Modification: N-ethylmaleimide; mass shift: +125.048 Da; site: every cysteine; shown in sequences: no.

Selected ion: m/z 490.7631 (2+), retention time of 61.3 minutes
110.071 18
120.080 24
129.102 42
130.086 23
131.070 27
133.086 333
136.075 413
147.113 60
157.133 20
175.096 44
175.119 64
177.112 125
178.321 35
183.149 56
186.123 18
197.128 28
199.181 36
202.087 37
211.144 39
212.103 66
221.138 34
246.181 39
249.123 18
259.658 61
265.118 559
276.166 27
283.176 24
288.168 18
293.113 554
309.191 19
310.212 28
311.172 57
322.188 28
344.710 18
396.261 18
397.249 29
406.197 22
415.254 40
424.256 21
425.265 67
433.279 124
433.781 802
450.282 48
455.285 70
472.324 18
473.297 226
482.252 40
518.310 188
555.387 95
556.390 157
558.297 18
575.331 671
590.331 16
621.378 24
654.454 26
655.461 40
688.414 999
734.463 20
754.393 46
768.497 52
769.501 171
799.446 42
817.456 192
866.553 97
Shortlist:
  YEIGPVFR (0.99)
PTMs: none | Calculated monoisotopic mass: 979.5127 Da | Precursor mass error: -1.1 ppm | Explained intensity: 53% | Observed mass: 979.512 Da | Specificity: one end was not made by the enzyme | Stretches of unproven order: P5-V6
Peak assignments: 175.119 is y1, 322.188 is y2, 518.310 is y4, 259.658 is y4++, 575.331 is y5, 288.168 is y5++, 688.414 is y6, 344.710 is y6++, 817.456 is y7, 293.113 is b2, 406.197 is b3, 799.446 is y7-H2O, 265.118 is a2, 482.252 is p-NH3++, 197.128 is internal PV, 120.080 is immonium F, 136.075 is immonium Y

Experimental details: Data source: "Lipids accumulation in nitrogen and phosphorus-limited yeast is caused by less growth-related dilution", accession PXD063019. Species listed for the study: Yarrowia lipolytica and Rhodotorula toruloides. enzyme=trypsin. Fragment ions were generated by HCD.